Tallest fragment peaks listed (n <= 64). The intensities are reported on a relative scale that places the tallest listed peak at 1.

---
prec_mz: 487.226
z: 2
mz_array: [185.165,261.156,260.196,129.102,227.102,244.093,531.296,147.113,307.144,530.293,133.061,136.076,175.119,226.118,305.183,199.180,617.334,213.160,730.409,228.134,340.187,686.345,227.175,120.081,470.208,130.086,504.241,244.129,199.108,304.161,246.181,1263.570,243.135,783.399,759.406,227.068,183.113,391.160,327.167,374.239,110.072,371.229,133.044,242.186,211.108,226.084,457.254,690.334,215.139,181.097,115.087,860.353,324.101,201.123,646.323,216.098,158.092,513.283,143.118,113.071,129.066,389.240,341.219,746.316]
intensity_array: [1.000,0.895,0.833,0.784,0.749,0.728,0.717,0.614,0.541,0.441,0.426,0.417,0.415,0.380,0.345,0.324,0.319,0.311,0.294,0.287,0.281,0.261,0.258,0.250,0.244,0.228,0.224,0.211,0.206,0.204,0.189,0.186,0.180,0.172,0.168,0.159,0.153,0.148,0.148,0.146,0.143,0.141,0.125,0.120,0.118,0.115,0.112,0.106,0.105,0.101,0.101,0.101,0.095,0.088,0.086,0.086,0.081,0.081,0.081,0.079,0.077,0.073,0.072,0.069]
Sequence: INEFYC[Carbamidomethyl]K
Match probability: 98%
Molecular formula: C44H64N10O13S; Intensity explained: 23%; Backbone bonds with an ion: 5 of 6; Residues the ladder does not order: E3-F4
Marked peaks: imm. F at 120.081, y1-H2O at 129.102, y1-NH3 at 130.086, imm. C(cam) at 133.044, imm. Y at 136.076, y1 at 147.113, b2-NH3 at 211.108, b2 at 228.134, y2 at 307.144, y3 at 470.208, b4 at 504.241, y5 at 746.316, y6 at 860.353

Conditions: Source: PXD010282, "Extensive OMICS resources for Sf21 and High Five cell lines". The study covers Spodoptera frugiperda and Trichoplusia ni. Recorded for this sample: strain: Sf21; material: cells; extract: tryptic peptides, high pH reversed-phase prefractionated; method: MaxQuant Andromeda peak list, HCD FTMS. The peptides come from proteins digested with trypsin. These are deconvoluted peaks, so an ion of higher charge, the precursor included, can appear at its 1+ m/z.